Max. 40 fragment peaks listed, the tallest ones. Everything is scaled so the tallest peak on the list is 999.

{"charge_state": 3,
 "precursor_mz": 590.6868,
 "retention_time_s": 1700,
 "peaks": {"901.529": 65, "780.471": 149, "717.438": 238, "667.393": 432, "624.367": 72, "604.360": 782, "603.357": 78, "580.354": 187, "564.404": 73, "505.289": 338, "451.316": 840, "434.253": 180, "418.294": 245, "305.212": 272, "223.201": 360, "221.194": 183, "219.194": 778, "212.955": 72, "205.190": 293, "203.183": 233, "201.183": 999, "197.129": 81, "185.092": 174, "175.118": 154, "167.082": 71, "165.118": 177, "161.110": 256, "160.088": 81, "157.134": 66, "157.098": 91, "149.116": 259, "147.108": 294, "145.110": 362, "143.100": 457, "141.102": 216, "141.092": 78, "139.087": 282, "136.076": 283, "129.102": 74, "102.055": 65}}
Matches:
1) [+304.2054]-EAVLTTALSEK[+304.2054], probability 99%
Modifications: an iTRAQ 8-plex tag on the N-terminus and an iTRAQ 8-plex tag on K11 | Explained intensity: 35% | Cleavages seen: 8 of 10 | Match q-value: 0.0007 | Organism: Acanthochromis polyacanthus | Neutral mass: 1769.039 Da
Peak annotations:
102.055 → immonium E
305.212 → cleaved tag
434.253 → b1
451.316 → y1
505.289 → b2
580.354 → y2
604.360 → b3
624.367 → y9-H2O²⁺
667.393 → y3
717.438 → b4
780.471 → y4
901.529 → b6-H2O

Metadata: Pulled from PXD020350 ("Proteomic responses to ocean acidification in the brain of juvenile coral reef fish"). The sample is from Acanthochromis polyacanthus. Sample conditions: material: whole brain; time: juvenile, 5 weeks old; extract: protein, tryptic peptides, SCX fractionated; mixed channels: control and elevated CO2 (short-term, long-term, inter-generational) for sensitive and tolerant parental phenotypes. Enzyme used for proteolysis: trypsin. MS used: Q Exactive HF.